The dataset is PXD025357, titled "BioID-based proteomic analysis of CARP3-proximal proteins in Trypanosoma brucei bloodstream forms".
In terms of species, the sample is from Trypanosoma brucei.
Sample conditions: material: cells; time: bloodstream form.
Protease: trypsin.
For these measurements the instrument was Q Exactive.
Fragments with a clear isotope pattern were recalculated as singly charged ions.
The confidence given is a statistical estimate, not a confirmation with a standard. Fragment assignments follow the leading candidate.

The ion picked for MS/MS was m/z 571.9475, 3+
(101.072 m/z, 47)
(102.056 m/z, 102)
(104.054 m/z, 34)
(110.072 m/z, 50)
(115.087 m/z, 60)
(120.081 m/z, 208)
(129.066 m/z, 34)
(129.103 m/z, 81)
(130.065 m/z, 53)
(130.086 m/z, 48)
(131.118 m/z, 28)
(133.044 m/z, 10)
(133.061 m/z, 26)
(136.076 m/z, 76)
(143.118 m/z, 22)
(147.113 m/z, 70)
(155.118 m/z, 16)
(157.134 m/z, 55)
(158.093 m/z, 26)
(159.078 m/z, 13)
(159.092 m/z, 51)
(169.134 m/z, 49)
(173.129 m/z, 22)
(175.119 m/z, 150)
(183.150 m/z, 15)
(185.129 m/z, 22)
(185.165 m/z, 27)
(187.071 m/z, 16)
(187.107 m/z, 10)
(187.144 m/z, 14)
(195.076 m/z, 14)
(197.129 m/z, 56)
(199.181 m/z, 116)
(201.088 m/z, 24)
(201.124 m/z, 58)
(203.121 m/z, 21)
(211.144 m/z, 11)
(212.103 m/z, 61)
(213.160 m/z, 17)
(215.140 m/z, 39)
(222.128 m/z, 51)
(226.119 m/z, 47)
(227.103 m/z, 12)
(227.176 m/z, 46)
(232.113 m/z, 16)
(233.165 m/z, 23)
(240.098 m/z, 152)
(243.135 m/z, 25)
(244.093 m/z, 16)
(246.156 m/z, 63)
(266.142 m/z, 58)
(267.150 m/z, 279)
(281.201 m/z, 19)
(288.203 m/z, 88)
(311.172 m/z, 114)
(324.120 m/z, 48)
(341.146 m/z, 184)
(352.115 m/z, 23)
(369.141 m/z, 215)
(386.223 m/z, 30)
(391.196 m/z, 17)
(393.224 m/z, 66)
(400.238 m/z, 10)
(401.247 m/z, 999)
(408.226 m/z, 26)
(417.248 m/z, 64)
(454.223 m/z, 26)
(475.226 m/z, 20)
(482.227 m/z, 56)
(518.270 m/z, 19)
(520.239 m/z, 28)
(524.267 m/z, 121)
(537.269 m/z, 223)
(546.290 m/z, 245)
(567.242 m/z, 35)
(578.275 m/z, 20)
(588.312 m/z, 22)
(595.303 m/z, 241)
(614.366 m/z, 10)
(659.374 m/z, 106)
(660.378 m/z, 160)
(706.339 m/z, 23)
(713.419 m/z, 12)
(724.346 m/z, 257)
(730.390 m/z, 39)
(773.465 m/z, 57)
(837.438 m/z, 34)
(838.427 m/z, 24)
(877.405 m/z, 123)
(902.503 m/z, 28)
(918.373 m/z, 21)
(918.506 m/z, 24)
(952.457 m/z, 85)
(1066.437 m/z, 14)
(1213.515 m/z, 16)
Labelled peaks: 175.119 y1 +R, 246.156 y2 +A, 393.224 y3 +F, 524.267 y4 +M, 595.303 y5 +A, 724.346 y6 +E, 837.438 y7 +L, 952.457 y8 +D, 197.129 b2 +PV, 311.172 b3 +N, 408.226 b4 +P, 537.269 b5 +E, 877.405 b8 +PQD, 158.093 y1-NH3, 578.275 y5-NH3, 706.339 y6-H2O, 391.196 b4-NH3, 520.239 b5-NH3, 169.134 a2, 341.146 internal NPE, 567.242 internal PEPQD, 101.072 Q immonium, 102.056 E immonium, 104.054 M immonium, 120.081 F immonium
Peptide: PVNPEPQDLEAMFAR (very strong, 99%)
Calculated mass: 1712.8192 Da
Share of listed intensity explained: 35%
Backbone bonds with an ion: 12 of 14
Source protein: Flagellar radial spoke component, putative (Tb11.02.2060, Q385W9)
Observed mass: 1712.821 Da
Stretches of unproven order: P1-V2, P6-Q7